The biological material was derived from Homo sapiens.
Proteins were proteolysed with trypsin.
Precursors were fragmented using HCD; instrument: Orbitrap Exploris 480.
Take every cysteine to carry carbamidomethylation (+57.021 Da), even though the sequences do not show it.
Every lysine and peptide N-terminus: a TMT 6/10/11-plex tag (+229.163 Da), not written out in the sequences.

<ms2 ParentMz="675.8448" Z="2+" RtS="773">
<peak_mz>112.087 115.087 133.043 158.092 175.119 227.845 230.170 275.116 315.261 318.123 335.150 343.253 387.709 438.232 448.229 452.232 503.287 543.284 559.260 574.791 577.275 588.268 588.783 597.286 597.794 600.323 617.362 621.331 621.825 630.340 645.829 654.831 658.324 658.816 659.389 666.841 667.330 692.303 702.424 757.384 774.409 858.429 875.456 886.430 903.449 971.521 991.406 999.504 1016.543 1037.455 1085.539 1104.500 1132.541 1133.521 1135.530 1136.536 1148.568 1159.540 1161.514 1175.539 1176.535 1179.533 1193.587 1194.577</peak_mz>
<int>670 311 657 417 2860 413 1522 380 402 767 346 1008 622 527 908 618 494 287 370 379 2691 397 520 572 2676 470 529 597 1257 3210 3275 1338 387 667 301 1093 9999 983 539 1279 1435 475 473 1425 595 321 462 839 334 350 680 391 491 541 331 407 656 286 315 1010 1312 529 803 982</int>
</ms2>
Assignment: LCRDELCR, high
Modifications: only the fixed ones; Formula: C51[13C]4H96N17[15N]O17S2; Calculated mass: 1349.6747 Da; Precursor mass error: +0.3 ppm; Backbone bonds with an ion: 7 of 7; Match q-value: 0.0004; Taxon: Homo sapiens
Annotated peaks: 112.087 = Imm-R-NH3, 133.043 = Imm-C(cam), 158.092 = y1-NH3, 175.119 = y1, 230.170 = tag ion, 315.261 = a1, 318.123 = y2-NH3, 335.150 = y2, 343.253 = b1, 387.709 = b4^2, 448.229 = y3, 452.232 = b5^2, 503.287 = b2, 559.260 = y4-H2O, 577.275 = y4, 588.783 = b7^2, 659.389 = b3, 666.841 = precursor-H2O^2, 667.330 = precursor-NH3^2, 692.303 = y5, 757.384 = b4-NH3, 774.409 = b4, 875.456 = a5, 886.430 = b5-NH3, 903.449 = b5, 991.406 = y7-NH3, 999.504 = b6-NH3, 1016.543 = b6, 1159.540 = b7-NH3